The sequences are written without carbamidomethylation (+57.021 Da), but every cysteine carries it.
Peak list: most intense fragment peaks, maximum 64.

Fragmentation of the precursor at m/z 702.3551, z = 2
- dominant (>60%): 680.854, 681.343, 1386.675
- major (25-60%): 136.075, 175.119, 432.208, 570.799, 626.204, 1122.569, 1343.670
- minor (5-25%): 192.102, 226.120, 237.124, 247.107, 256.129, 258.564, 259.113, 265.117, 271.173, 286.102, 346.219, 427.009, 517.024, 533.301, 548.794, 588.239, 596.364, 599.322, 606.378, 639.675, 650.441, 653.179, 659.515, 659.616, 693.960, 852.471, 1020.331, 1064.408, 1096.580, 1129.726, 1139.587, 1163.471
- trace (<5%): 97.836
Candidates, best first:
1) YTGTEQQHLK(carb)R, 0.90
PTMs: carbamylation on K10
Monoisotopic mass: 1402.6953 Da
Share of listed intensity explained: 25%
Taxon: Pseudomonas aeruginosa
Neutral mass: 1402.696 Da
Order not shown by the fragments: Y1-T2, G3-E5, H8-L9
Fragment annotation: [(136.075, "imm Y"), (175.119, "y1"), (237.124, "a2"), (247.107, "b2-H2O"), (265.117, "b2"), (346.219, "y2"), (596.364, "y4"), (852.471, "y6"), (1122.569, "y9-NH3"), (1139.587, "y9")]

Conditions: Origin (species): Pseudomonas aeruginosa BWHPSA046. The sample: strain: PAO1; material: total cell lysate; extract: streptavidin enrichment of desthiobiotin-clicked proteins. Enzyme used for proteolysis: trypsin. Run on Q Exactive Plus. Where isotope peaks gave a fragment's charge, it was converted to its singly charged m/z.